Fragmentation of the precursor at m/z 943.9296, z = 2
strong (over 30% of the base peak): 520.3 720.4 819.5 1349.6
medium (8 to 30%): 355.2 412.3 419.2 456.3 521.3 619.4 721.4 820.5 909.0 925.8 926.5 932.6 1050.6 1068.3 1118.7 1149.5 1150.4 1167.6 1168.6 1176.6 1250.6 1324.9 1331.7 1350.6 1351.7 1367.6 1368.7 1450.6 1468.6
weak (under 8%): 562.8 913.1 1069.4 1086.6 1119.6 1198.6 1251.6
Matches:
1. MSTFDEDEIVTVTPM(+15.99)R (good, 90%)
Chemical formula: C79H127N19O30S2
Intensity explained: 74%
Cleavages seen: 7 of 15
Precursor neutral mass: 1885.845 Da
Stretches of unproven order: M1-E6, D7-E8, P14-R16
Ion assignments: 419.2 y3+, 520.3 y4+, 619.4 y5+, 720.4 y6+, 819.5 y7+, 932.6 y8+, 1176.6 y10+, 1068.3 b9+, 1167.6 b10+, 1367.6 b12+, 1468.6 b13+, 1149.5 b10-H2O+, 1250.6 b11-H2O+, 1349.6 b12-H2O+, 1450.6 b13-H2O+, 521.3 y4+ M+1, 721.4 y6+ M+1, 820.5 y7+ M+1, 1069.4 b9+ M+1, 1150.4 b10-H2O+ M+1, 1168.6 b10+ M+1, 1350.6 b12-H2O+ M+1, 1368.7 b12+ M+1

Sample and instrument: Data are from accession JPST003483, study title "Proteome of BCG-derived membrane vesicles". Organism(s): Mycobacterium tuberculosis variant bovis BCG. Proteolysis was carried out with trypsin. Mass spectrometer: LTQ Orbitrap Velos Pro. Low-resolution MS/MS; allow 0.5 m/z on fragment masses.